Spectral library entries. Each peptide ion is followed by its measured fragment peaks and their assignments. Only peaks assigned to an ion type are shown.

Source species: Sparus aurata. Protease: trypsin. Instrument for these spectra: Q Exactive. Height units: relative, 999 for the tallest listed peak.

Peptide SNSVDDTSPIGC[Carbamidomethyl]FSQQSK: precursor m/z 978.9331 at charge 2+
202.082 255 b2
271.103 401 b3-18
289.114 185 b3
362.203 98 y3
370.171 101 b4-18
503.209 128 b5
577.291 247 y5
724.358 116 y6
941.410 521 y8
1151.545 999 y10
1238.582 297 y11
1454.663 157 y13
1569.678 185 y14
Confidence: 99%

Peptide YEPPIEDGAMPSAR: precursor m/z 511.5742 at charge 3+
136.075 487 Y immonium
175.118 213 y1
207.111 197 y4-17^2
215.622 199 y4^2
265.116 174 a2
293.111 114 b2
308.194 181 PPI internal
333.185 129 y3
413.210 87 y4-17
430.238 999 y4
437.237 122 EPPI internal
487.214 71 b4
552.262 78 PPIED internal
561.276 174 y5
600.297 57 b5
620.799 59 y12^2
689.330 79 y7
804.358 70 y8
901.385 53 b8
972.422 68 b9
Confidence: 99%

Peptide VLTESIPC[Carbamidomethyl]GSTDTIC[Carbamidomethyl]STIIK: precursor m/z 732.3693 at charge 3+
173.127 121 SI-28 internal
185.164 871 a2
187.143 180 y3^2
197.127 128 LT-18 internal
201.122 207 SI internal
213.158 643 b2
215.138 220 LT internal
230.094 284 PC[Carbamidomethyl]-28 internal
231.096 295 TE internal
258.089 366 PC[Carbamidomethyl] internal
260.195 367 y2
296.195 145 b3-18
300.117 472 TES-18 internal
314.205 145 b3
315.111 232 PC[Carbamidomethyl]G internal
318.128 281 TES internal
373.278 136 y3
402.142 169 PC[Carbamidomethyl]GS internal
425.237 123 b4-18
431.212 129 LTES internal
512.269 316 b5-18
530.279 157 b5
561.358 225 y5
618.215 312 PC[Carbamidomethyl]GSTD internal
625.352 337 b6-18
721.386 999 y6
767.860 311 y14-18^2
776.866 695 y14^2
834.470 311 y7
935.517 383 y8
1050.544 332 y9
1151.595 164 y10
1295.646 263 y12
1552.721 158 y14
Confidence: 99%

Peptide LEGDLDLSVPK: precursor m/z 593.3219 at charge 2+
84.045 123 E-18 immonium
84.081 99 K-17 immonium
86.097 999 L/I immonium
88.039 44 D immonium
102.055 108 E immonium
129.102 130 y1-18
130.086 58 y1-17
147.112 118 y1
215.138 403 a2
226.154 45 y2-18
243.133 176 b2
244.164 274 y2
343.232 34 y3
543.348 36 y5
943.506 125 y9
1072.546 35 y10
Confidence: 99%

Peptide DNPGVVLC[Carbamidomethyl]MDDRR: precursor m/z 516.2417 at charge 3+
112.087 108 R-17 immonium
166.113 164 y2^2
175.118 674 y1
202.081 107 a2
212.065 116 b2-18
213.049 218 b2-17
223.626 151 y3^2
230.076 278 b2
254.148 325 PGV internal
256.164 102 GVV internal
310.102 95 b3-17
331.218 366 y2
353.216 126 PGVV internal
439.883 321 y11^3
440.217 362 y11^3 13C
483.215 247 b5
532.749 525 y8^2
582.284 299 b6
610.794 999 y10^2
650.810 90 y11-17^2
659.320 887 y11^2
835.312 106 y6-17
948.398 89 y7-17
Confidence: 99%